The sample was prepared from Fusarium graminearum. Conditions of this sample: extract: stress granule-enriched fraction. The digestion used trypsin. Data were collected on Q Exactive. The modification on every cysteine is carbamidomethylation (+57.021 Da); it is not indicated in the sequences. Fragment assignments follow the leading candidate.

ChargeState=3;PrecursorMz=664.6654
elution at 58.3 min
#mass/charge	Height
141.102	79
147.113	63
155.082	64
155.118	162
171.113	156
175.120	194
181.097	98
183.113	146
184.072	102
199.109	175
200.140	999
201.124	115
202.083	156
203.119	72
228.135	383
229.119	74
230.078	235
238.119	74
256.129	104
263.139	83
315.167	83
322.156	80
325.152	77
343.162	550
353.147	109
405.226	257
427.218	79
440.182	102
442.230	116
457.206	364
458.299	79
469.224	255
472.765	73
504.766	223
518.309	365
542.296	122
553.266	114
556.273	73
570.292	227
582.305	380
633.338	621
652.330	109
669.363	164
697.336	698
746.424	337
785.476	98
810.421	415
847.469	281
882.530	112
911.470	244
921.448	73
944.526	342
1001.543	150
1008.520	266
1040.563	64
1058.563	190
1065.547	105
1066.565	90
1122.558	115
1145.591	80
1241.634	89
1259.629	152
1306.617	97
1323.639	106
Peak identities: 175.120 y1+ +R | 322.156 y2+ +M[Oxidation] | 469.224 y3+ +F | 582.305 y4+ +L | 697.336 y5+ +D | 810.421 y6+ +L | 911.470 y7+ +T | 1008.520 y8+ +P | 504.766 y8++ | 1065.547 y9+ +G | 1122.558 y10+ +G | 1323.639 y12+ +NS | 228.135 b2+ +NI | 457.206 b4+ +ND | 570.292 b5+ +L | 669.363 b6+ +V | 405.226 y3-CH4SO+ | 518.309 y4-CH4SO+ | 633.338 y5-CH4SO+ | 746.424 y6-CH4SO+ | 847.469 y7-CH4SO+ | 944.526 y8-CH4SO+ | 472.765 y8-CH4SO++ | 1001.543 y9-CH4SO+ | 1058.563 y10-CH4SO+ | 1306.617 y12-NH3+ | 325.152 b3-NH3+ | 440.182 b4-NH3+ | 553.266 b5-NH3+ | 652.330 b6-NH3+ | 200.140 a2+ | 542.296 a5+ | 155.082 internal GP | 171.113 internal PT-CO | 181.097 internal PT-H2O | 184.072 internal NS-H2O | 199.109 internal PT | 201.124 internal DL-CO | 202.083 internal NS | 229.119 internal DL | 230.078 internal ND | 238.119 internal GPT-H2O | 256.129 internal GPT | 343.162 internal IND | 427.218 internal PTLD | 442.230 internal NDLV
Best hit: NINDLVNSGGPTLDLFM[Oxidation]R - 0.99
Mods: oxidation on M17; Elemental formula: C85H138N24O29S; Calculated mass: 1990.9782 Da; Precursor error: -1.9 ppm; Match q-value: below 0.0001; Protein match: Tyrosinase copper-binding domain-containing protein (FUG_LOCUS187963, A0A2H3FCN1); Protein positions: 44-61; Taxon: Gibberella zeae; Observed mass: 1990.974 Da